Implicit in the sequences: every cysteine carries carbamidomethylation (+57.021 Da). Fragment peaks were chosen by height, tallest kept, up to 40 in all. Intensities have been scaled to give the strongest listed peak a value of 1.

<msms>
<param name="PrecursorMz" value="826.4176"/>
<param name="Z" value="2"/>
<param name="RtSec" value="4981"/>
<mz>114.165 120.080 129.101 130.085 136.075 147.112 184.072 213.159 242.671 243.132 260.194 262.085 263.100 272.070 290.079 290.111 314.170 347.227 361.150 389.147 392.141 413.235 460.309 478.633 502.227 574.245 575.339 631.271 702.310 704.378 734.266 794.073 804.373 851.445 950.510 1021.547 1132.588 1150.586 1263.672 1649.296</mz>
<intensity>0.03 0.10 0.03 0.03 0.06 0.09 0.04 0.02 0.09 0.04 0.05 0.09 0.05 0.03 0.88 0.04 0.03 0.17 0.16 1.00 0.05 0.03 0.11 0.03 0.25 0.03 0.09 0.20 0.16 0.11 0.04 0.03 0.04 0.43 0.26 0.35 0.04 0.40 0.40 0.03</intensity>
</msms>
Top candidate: [+43.0058]-DMVIEAVFEDLSLK
Chance of being right: 99%
Chemical formula: C73H118N16O25S | Theoretical neutral mass: 1650.8175 Da | Mass error: +1.9 ppm | Explained intensity: 92% | Bond coverage: 12 of 13 | From protein: Trifunctional enzyme subunit alpha, mitochondrial (HADHA, P40939) | Position in protein: 442-455
Fragment assignments: Imm-F = 120.080; y1-H2O = 129.101; y1-NH3 = 130.085; y1 = 147.112; int(VI) = 213.159; int(IE) = 243.132; y2 = 260.194; a2 = 262.085; b2-H2O = 272.070; b2 = 290.079; int(IEA) = 314.170; y3 = 347.227; a3 = 361.150; b3 = 389.147; int(FED) = 392.141; int(VIEA) = 413.235; y4 = 460.309; b4 = 502.227; y5 = 575.339; b5 = 631.271; b6 = 702.310; y6 = 704.378; y7 = 851.445; y8 = 950.510; y9 = 1021.547; y10-H2O = 1132.588; y10 = 1150.586; y11 = 1263.672

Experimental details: The sample derives from Homo sapiens. Sample details: strain: HCA2-hTert; material: primary fibroblasts; genotype: wild type; treatment: heavy SILAC labeling (13C6 Arg, 13C6 Lys); time: 4 days of labeling; medium: SILAC MEM with 15% dialyzed FBS; setting: confluent quiescent culture; fraction: 3. Note that fragmentation was by HCD.